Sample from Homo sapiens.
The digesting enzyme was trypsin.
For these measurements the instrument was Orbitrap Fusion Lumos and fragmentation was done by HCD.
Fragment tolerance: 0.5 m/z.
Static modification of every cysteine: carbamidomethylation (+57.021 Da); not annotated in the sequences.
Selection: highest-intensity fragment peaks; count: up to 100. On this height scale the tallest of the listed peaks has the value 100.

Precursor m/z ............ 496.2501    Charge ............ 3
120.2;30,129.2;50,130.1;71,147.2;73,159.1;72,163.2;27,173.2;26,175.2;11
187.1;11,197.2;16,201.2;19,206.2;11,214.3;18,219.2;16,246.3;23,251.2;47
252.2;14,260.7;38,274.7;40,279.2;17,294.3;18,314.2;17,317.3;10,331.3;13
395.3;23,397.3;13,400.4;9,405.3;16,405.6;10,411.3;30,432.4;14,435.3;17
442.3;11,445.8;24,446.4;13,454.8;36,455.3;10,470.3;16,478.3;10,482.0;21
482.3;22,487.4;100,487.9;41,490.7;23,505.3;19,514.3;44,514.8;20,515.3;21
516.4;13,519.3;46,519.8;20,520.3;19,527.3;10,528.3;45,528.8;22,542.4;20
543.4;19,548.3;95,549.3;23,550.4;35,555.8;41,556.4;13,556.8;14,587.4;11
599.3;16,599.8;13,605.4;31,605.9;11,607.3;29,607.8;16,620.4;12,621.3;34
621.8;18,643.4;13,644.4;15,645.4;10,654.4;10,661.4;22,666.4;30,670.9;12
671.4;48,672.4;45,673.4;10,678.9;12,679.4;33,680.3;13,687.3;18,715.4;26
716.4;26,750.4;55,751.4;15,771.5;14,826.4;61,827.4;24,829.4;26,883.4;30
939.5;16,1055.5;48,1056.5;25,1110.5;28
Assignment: (carb)-NRPHICSFWVK (confidence 0.85) or anything else (confidence 0.15)
Calculated monoisotopic mass: 1485.7299 Da
Precursor error: -1.0 ppm
Organism: Homo sapiens
Observed mass: 1485.728 Da
Identified fragments: 120.2 -> Imm-F, 129.2 -> y1-H2O, 130.1 -> a1, 147.2 -> y1, 159.1 -> Imm-W, 206.2 -> b3²⁺, 246.3 -> y2, 274.7 -> b4²⁺ or b6³⁺, 314.2 -> b2, 331.3 -> b5²⁺, 411.3 -> b3 or b6²⁺, 432.4 -> y3, 454.8 -> b7²⁺, 470.3 -> y7²⁺, 528.3 -> b8²⁺, 548.3 -> b4, 549.3 -> b4 isotope, 587.4 -> y9²⁺, 621.3 -> b9²⁺, 661.4 -> b5, 666.4 -> y5, 670.9 -> b10²⁺, 826.4 -> y6, 827.4 -> y6 isotope, 939.5 -> y7, 1055.5 -> b8, 1056.5 -> b8 isotope